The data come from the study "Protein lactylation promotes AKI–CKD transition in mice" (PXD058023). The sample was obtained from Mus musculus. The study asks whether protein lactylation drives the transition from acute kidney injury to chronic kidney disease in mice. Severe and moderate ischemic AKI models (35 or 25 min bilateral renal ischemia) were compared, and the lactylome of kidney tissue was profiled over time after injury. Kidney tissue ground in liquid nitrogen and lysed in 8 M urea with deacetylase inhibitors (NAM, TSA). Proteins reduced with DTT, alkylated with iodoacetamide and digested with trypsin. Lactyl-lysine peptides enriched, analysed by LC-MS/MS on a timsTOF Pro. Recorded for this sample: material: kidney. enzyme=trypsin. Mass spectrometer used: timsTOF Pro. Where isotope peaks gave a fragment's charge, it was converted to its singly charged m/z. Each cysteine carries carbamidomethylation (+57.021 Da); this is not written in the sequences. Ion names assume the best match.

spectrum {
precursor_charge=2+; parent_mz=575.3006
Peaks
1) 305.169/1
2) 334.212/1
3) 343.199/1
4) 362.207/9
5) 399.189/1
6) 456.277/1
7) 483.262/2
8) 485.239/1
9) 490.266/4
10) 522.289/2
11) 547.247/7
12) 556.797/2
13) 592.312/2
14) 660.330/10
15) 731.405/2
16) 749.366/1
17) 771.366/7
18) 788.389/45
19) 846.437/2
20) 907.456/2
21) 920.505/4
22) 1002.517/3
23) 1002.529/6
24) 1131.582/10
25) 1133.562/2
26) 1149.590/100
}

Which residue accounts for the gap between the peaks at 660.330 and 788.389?
Gap 128.059: glutamine (Q), residue mass 128.059.

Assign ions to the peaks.
547.247 [y4]; 660.330 [y5 +L]; 788.389 [y6 +Q]; 1002.517 [y7 +K[hydroxyisobutyryl]]; 362.207 [b2 +FK[hydroxyisobutyryl]]; 490.266 [b3 +Q]; 731.405 [b5 +LQ]; 846.437 [b6 +D]; 771.366 [y6-17]; 334.212 [a2]; 1149.590 [precursor]

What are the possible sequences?
- FK[hydroxyisobutyryl]QLQDER (confidence 90%)

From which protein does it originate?
Isoform 2 of Spectrin beta chain, non-erythrocytic 1 (Sptbn1, Q62261-2), residues 32 to 39 (not unique: other genes encoding it, 1).

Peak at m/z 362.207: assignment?
The m/z 362.207 peak is b2, meaning the first 2 residues (FK), charge 1+.